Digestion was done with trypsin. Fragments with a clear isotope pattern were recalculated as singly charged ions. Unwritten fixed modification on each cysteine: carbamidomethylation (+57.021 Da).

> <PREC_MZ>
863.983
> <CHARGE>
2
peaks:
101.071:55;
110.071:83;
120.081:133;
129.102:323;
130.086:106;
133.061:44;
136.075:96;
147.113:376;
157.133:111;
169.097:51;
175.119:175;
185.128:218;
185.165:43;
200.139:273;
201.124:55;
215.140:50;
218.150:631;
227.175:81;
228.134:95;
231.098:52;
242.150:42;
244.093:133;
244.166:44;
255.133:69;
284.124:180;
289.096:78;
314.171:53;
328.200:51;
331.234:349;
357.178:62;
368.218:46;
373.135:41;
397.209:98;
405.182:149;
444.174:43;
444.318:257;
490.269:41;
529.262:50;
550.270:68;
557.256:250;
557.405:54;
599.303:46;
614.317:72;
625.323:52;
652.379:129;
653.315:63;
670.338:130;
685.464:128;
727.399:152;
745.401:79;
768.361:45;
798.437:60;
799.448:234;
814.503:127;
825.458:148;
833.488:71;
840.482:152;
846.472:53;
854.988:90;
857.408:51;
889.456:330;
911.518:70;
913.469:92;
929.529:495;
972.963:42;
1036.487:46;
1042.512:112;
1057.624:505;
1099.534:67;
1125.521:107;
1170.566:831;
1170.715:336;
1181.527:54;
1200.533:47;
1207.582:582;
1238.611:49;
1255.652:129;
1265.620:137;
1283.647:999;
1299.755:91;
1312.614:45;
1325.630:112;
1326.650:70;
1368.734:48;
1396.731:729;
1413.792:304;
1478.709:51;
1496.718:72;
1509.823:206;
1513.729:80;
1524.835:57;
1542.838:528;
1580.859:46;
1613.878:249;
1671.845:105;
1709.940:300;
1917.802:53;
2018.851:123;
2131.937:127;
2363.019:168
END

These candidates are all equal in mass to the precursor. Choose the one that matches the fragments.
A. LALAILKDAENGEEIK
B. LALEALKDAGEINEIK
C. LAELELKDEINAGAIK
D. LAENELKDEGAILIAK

D. Matching the b and y ions to the spectrum gives 5 for A, 6 for B, 9 for C and 28 for D.

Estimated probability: 99%
Peak assignments: 1283.647 [b12+] | 1170.566 [b11+] | 1396.731 [b13+] | 218.150 [y2+] | 1542.838 [y14+] | 1057.624 [y10+] | 929.529 [y9+] | 147.113 [y1+] | 331.234 [y3+] | 1170.715 [y11+] | 129.102 [y1-H2O+] | 1413.792 [y13+] | 200.139 [y2-H2O+] | 444.318 [y4+] | 557.256 [b5+] | 1613.878 [y15+] | 185.128 [b2+] | 1509.823 [b14+] | 244.093 [EN internal] | 670.338 [b6+] | 1255.652 [a12+] | 685.464 [y7+] | 814.503 [y8+] | 1042.512 [b9+] | 157.133 [a2+] | 130.086 [y1-NH3+] | 913.469 [b8+] | 1299.755 [y12+] | 854.988 [precursor-H2O++] | 227.175 [IL internal] | 911.518 [y9-H2O+] | 550.270 [b10++] | 1099.534 [b10+] | 653.315 [b6-NH3+] | 357.178 [NEL internal] | 798.437 [b7+] | 1524.835 [y14-H2O+] | 201.124 [y2-NH3+] | 557.405 [y5+] | 314.171 [b3+] | 529.262 [a5+] | 1368.734 [a13+] | 1580.859 [b15+] | 444.174 [AENE internal] | 242.150 [GAI internal] | 373.135 [ENE internal]